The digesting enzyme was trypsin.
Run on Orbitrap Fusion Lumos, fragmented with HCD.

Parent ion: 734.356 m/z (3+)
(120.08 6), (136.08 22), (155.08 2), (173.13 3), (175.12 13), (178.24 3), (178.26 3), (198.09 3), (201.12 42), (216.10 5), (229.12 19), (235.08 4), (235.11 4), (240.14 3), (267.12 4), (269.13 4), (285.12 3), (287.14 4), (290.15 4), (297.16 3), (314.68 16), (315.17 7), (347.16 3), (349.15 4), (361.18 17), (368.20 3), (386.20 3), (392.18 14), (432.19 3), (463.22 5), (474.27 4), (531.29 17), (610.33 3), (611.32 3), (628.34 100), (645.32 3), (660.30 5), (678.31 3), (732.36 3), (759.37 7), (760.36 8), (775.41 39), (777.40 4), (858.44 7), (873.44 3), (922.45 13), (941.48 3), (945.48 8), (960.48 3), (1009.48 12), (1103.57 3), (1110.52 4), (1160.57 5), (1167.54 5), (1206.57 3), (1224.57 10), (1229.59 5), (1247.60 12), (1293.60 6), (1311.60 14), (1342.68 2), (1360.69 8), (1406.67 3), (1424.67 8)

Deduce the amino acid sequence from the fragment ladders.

Precursor at m/z 734.356 and 3+, hence neutral mass 2200.046 Da.

In the y series, reading runs from the C-terminus and begins at water plus a proton (19.018):
y1 175.12: +156.10 = R
y2 290.15: +115.03 = D
y3 361.18: +71.03 = A
y4 474.27: +113.09 = L/I
y5 531.29: +57.02 = G
y6 628.34: +97.05 = P
y7 775.41: +147.07 = F
y8 922.45: +147.04 = M(+15.99)
y9 1009.48: +87.03 = S
y10 1110.52: +101.04 = T
y11 1167.54: +57.02 = G
y12 1224.57: +57.03 = G
y13 1311.60: +87.03 = S
From the last y ion to the intact peptide (MH+): 889.45 = an unresolved gap

b ladder as read from the N-terminus, with a proton (1.007) as the base:
b2 229.12: +228.11 = a gap consistent with D + L/I, or E + V, or M + P
b3 392.18: +163.06 = Y
b4 463.22: +71.04 = A
b6 678.31: +215.09 = a gap consistent with N + T, or Q + S

From b 678.31, y 1311.60 and the neutral mass: 212.15 = a gap consistent with L/I + V

What the steps support is [gap 228.11]YA[gap 215.09][gap 212.15]SGGTSM(+15.99)FPGLADR; they leave the rest open. Leu and Ile weigh the same, so both are written L.

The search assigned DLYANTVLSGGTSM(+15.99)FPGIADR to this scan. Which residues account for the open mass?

Gap 228.11 -> DL (228.111)
Gap 215.09 -> NT (215.091)
Gap 212.15 -> VL (212.152)
The whole peptide comes to 2200.047 Da, against 2200.046 measured.

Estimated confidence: firm
Annotation:
Imm-F 120.08
Imm-Y 136.08
internal PG 155.08
y1+ 175.12
internal NT-H2O 198.09
a2+ 201.12
internal NT 216.10
b2+ 229.12
internal SM(+15.99) 235.08
internal YA 235.11
internal ANT-H2O 269.13
internal ANT 287.14
y2+ 290.15
y6++ 314.68
internal YAN 349.15
y3+ 361.18
internal ANTV 386.20
b3+ 392.18
b4+ 463.22
y4+ 474.27
y5+ 531.29
y6-H2O+ 610.33
y6-NH3+ 611.32
y6+ 628.34
b6-H2O+ 660.30
b6+ 678.31
b7-H2O+ 759.37
b7-NH3+ 760.36
y7+ 775.41
y8-CH4SO+ 858.44
b8-NH3+ 873.44
y8+ 922.45
y9-CH4SO+ 945.48
y9+ 1009.48
y10+ 1110.52
y12-CH4SO+ 1160.57
y11+ 1167.54
y12-H2O+ 1206.57
y12+ 1224.57
y13-CH4SO+ 1247.60
y13-H2O+ 1293.60
y13+ 1311.60
y14-CH4SO+ 1360.69
y14-H2O+ 1406.67